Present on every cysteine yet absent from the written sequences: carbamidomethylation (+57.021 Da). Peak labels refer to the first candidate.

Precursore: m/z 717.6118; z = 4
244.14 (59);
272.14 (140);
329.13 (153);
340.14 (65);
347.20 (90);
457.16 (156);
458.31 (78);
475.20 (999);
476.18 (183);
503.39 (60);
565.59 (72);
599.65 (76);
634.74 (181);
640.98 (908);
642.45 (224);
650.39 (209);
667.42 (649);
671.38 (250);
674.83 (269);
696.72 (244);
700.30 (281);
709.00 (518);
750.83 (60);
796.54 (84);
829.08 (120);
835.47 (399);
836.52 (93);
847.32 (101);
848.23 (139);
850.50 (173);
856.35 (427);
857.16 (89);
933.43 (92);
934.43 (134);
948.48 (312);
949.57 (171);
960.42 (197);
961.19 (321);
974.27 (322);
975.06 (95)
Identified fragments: y16²⁺ 847.32, y16³⁺ 565.59, y18²⁺ +PE 960.42, y18³⁺ 640.98, y24³⁺ 856.35, b8 835.47, b9 +I 948.48, b9²⁺ 475.20, b8 isotope 836.52, b9 isotope 949.57
Peptide matches:
#1 SDVPEHVAIPETTVPKEESTGTSSNKK - very likely, 90%
Elemental formula: C121H199N33O47; Theoretical neutral mass: 2866.4196 Da; Precursor error: -0.5 ppm; Share of listed intensity explained: 40%; Backbone bonds with an ion: 4 of 26; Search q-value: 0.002; Observed mass: 2866.418 Da

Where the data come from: Organism(s): Arabidopsis thaliana. Protein digestion was performed with trypsin. What were the spectra measured on? LTQ Orbitrap Velos. Fragment tolerance: 0.5 m/z.